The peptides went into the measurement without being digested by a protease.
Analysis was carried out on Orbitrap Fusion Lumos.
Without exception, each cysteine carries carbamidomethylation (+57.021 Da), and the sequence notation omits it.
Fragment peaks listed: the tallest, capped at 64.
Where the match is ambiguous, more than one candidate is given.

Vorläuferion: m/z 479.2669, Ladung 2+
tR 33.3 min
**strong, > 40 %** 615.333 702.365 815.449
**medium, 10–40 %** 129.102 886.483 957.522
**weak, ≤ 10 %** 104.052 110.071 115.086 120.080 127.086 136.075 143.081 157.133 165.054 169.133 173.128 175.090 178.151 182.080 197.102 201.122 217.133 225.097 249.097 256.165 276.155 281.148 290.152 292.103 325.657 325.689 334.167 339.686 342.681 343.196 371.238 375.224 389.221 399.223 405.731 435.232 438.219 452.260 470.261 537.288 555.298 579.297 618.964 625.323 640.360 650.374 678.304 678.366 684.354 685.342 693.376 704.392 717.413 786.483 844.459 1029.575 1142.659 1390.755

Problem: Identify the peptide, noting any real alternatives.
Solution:
1. AAISHGRVF: 99%

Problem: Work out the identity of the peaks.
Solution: y5 615.333 | y6 702.365 | y7 815.449 | y8 886.483 | b2 143.081 | b3 256.165 | b4 343.196 | b7 693.376 | y6-H2O 684.354 | y6-NH3 685.342 | y6-H2O++ 342.681 | y7-H2O++ 399.223 | y8-NH3++ 435.232 | a2 115.086 | precursor-H2O++ 470.261 | precursor 957.522 | internal-IS-CO 173.128 | internal-SH-CO 197.102 | internal-IS 201.122 | internal-SH 225.097 | internal-SHGR 438.219 | immonium H 110.071 | immonium F 120.080

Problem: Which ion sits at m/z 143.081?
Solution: The annotation at m/z 143.081 is b2, which stands for the first 2 residues (AA), charge 1+.

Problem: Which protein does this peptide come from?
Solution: Large ribosomal subunit protein bL17m (MRPL17, Q9NRX2, Homo sapiens), residues 7 to 15.